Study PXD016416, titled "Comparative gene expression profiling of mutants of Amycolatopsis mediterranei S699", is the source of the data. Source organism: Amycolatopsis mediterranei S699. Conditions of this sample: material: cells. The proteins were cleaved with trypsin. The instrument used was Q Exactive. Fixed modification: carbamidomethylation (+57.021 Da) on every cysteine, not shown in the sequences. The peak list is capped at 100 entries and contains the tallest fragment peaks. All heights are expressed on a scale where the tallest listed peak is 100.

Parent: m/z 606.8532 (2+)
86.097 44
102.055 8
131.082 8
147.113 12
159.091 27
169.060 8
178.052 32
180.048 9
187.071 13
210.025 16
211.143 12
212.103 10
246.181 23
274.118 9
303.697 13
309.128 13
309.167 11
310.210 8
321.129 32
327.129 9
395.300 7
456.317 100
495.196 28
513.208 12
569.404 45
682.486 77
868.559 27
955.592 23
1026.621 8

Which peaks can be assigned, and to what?
147.113 y1 +K, 246.181 y2 +V, 456.317 y4 +PI, 569.404 y5 +L, 682.486 y6 +I, 868.559 y7 +W, 955.592 y8 +S, 1026.621 y9 +A, 187.071 b2 +EG, 169.060 b2-H2O, 327.129 b4-H2O, 513.208 b5-H2O, 102.055 a1, 211.143 internal-LP, 274.118 internal-SW, 310.210 internal-PIV, 86.097 imm L/I, 159.091 imm W

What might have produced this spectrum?
EGASWILPIVK (prob. 0.99)

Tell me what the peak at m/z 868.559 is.
That peak, m/z 868.559, is y7: the last 7 residues (WILPIVK), charge 1+.

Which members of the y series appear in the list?
y1, y2, y4, y5, y6, y7, y8 and y9.